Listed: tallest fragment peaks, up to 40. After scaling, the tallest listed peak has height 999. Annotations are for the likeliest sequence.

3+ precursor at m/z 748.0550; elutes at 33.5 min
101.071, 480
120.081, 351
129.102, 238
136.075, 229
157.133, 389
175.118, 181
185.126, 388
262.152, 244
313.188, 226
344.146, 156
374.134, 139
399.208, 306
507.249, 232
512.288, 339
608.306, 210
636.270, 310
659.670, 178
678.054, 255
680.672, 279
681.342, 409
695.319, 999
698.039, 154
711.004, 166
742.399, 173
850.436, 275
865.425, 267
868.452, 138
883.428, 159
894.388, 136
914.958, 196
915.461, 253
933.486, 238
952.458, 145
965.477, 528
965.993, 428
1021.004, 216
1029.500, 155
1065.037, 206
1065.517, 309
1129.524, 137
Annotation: y1 +R at 175.12 | y2 +S at 262.15 | y3 +H at 399.21 | y4 +L at 512.29 | y7 +ENI at 868.45 | y9 +NM(ox) at 1129.52 | y12^2 +KLL at 742.40 | y14^2 +TD at 850.44 | y15^2 +E at 914.96 | y16^2 +T at 965.48 | y17^2 +Q at 1029.50 | y18^2 +A at 1065.04 | b2 +IA at 185.13 | b3 +Q at 313.19 | y16-CH4SO^2 at 933.49 | y17-NH3^2 at 1021.00 | a2 at 157.13 | Imm-Q at 101.07 | y15^2+i at 915.46
Call: IAQTETDKLLNM(ox)ENILHSR, near certain
PTMs: oxidation on M12
Molecular formula: C94H160N28O33S
Calculated monoisotopic mass: 2241.1423 Da
Intensity explained: 47%
Bond coverage: 12 of 18
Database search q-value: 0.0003
Species: Bacillus subtilis
Order not shown by the fragments: T6-D7, K8-L10, N11-M12, E13-I15

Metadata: The specimen is from Bacillus subtilis. Sample details: strain: NCIB3610. The digest was prepared with trypsin. Instrument of acquisition: Q Exactive.